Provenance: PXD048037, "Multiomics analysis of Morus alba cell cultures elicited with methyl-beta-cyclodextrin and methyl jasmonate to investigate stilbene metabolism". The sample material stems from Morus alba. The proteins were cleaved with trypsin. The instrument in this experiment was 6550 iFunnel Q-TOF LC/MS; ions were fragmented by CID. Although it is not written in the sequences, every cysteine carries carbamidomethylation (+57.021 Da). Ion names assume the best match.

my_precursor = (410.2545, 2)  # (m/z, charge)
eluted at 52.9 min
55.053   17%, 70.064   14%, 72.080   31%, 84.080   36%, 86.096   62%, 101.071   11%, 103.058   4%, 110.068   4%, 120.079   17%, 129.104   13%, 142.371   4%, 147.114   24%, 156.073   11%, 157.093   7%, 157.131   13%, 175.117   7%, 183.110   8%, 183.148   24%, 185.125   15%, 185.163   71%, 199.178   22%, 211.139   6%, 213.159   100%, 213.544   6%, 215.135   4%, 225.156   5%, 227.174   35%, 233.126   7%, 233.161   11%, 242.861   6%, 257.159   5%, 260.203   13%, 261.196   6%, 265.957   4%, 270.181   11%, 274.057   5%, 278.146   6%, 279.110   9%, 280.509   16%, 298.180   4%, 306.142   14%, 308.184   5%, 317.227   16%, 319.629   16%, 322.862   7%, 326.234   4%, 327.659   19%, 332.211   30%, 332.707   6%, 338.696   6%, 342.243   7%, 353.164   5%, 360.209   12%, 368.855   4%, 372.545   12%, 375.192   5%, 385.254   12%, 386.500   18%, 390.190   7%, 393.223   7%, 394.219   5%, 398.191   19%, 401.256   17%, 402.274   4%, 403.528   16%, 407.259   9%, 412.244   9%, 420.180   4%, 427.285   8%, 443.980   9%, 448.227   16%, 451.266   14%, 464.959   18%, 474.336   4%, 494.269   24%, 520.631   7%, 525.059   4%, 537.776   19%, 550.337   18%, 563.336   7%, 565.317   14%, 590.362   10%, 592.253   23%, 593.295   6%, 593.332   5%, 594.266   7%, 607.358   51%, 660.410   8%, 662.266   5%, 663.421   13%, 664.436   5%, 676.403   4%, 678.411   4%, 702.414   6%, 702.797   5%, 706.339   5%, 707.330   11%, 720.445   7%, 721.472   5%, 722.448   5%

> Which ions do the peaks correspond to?
mz,ion
72.08,V immonium
86.10,L/I immonium
120.08,F immonium
175.12,y1
185.16,a2
213.16,b2
393.22,y3
401.26,prec-H2O 2+
427.29,b4
494.27,y4
607.36,y5
702.41,y6-H2O
720.45,y6

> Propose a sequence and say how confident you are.
VLLTAFR
Posterior probability: 0.90